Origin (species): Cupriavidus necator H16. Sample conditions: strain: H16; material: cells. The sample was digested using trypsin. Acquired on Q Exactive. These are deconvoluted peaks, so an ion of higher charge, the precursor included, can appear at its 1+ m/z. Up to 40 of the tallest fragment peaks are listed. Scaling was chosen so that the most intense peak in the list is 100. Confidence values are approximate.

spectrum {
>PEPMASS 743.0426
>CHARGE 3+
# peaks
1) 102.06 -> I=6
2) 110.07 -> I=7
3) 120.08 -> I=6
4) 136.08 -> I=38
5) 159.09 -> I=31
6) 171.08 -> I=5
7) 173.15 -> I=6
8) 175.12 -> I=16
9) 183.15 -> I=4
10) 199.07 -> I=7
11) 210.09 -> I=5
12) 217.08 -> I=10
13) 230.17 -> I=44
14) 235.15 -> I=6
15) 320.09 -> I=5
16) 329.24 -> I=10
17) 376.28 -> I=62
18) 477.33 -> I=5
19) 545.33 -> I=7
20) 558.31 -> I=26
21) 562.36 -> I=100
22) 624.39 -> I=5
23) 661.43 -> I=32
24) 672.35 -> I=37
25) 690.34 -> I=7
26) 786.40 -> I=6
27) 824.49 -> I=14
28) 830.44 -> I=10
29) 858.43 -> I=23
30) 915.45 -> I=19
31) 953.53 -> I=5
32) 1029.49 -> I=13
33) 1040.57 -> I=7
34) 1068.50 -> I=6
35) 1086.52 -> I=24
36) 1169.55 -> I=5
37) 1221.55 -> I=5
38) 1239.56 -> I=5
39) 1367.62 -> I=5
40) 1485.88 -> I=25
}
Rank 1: [+229.1629]-VNDNWGNGTSEYVWK[+229.1629]
Posterior probability: 0.99
Modifications: a TMT 6/10/11-plex tag on the N-terminus and a TMT 6/10/11-plex tag on K15
Molecular formula: C95[13C]8H149N23[15N]2O30
Calculated mass: 2226.1111 Da
Bonds covered: 13 of 14
Taxon: Cupriavidus necator
Measured neutral mass: 2226.106 Da
Specificity: one end was not made by the enzyme
Residues whose order the peaks leave open: N2-D3
Annotation: 376.28 (y1), 562.36 (y2), 661.43 (y3), 824.49 (y4), 953.53 (y5), 1040.57 (y6), 329.24 (b1), 558.31 (b3), 672.35 (b4), 858.43 (b5), 915.45 (b6), 1029.49 (b7), 1086.52 (b8), 545.33 (y2-NH3), 1068.50 (b8-H2O), 1169.55 (b9-H2O), 830.44 (a5), 199.07 (int. SE-H2O), 217.08 (int. SE), 102.06 (E immonium), 136.08 (Y immonium), 159.09 (W immonium), 230.17 (cleaved tag)